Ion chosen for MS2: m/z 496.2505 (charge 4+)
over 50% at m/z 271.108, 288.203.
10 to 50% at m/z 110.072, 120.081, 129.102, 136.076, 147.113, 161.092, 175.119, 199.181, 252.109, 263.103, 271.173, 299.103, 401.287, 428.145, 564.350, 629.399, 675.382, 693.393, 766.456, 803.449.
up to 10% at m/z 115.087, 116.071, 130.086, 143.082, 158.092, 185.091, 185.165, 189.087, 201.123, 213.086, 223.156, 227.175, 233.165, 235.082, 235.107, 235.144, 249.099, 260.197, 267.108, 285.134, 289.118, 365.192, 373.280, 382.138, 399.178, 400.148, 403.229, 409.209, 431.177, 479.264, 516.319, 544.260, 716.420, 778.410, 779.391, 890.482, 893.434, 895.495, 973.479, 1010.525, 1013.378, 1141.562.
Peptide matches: {"IINHFSEMN[Deamidated]EHIIDIR": 0.90, "IIN[Deamidated]HFSEMNEHIIDIR": 0.10}
Same sequence; the site is what is uncertain.
Modifications: deamidation on N9 | Monoisotopic mass: 1980.9727 Da | Mass error: +0.1 ppm | Explained intensity: 42% | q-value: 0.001 | Precursor neutral mass: 1980.973 Da | Residues whose order the peaks leave open: N3-E7
Interpreted peaks under the best match:
* 288.203 = y2
* 110.072 = imm H
* 175.119 = y1
* 120.081 = imm F
* 199.181 = a2
* 629.399 = y5
* 766.456 = y6
* 271.173 = y2-NH3
* 1010.525 = y8
* 516.319 = y4
* 895.495 = y7
* 365.192 = internal-INH
* 479.264 = internal-HIID
* 158.092 = y1-NH3
* 403.229 = y3
* 227.175 = b2
* 1141.562 = y9
* 382.138 = internal-N[Deamidated]EH
* 399.178 = internal-NHF

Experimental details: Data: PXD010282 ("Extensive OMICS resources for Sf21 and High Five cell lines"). Species in the dataset: Spodoptera frugiperda and Trichoplusia ni. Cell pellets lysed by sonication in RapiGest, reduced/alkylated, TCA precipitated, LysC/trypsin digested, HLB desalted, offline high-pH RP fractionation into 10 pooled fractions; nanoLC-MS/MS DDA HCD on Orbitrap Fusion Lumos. The sample: strain: Sf21; material: cells; extract: tryptic peptides, high pH reversed-phase prefractionated; method: MaxQuant Andromeda peak list, HCD FTMS. The proteins underwent trypsin digestion. The software merged each recognised isotope cluster into one peak at charge 1.